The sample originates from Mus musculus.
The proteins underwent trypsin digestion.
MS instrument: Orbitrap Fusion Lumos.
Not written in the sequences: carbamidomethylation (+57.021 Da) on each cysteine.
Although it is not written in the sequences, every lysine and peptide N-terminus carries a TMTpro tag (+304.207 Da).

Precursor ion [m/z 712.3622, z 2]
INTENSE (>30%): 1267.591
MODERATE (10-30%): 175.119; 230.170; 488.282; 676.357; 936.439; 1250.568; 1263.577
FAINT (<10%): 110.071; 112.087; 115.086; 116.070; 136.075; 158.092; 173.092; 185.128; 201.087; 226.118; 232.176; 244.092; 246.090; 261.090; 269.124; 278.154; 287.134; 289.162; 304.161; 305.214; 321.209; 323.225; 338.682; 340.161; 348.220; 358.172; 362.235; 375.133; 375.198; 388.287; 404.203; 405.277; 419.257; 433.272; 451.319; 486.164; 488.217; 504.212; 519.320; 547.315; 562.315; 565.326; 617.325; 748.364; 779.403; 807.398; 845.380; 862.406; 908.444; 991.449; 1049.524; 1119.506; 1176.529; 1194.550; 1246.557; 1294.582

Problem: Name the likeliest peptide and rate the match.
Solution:
1) QENMELAER (99%)

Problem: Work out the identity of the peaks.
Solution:
mz,ion
175.12,y1
304.16,y2
375.20,y3
488.28,y4
617.33,y5
748.36,y6
862.41,y7
991.45,y8
433.27,b1
562.32,b2
676.36,b3
807.40,b4
936.44,b5
1049.52,b6
158.09,y1-NH3
287.13,y2-NH3
358.17,y3-NH3
845.38,y7-NH3
405.28,a1
779.40,a4
908.44,a5
375.13,int(ENM)
488.22,int(NMEL)
112.09,immonium R-NH3
305.21,tag ion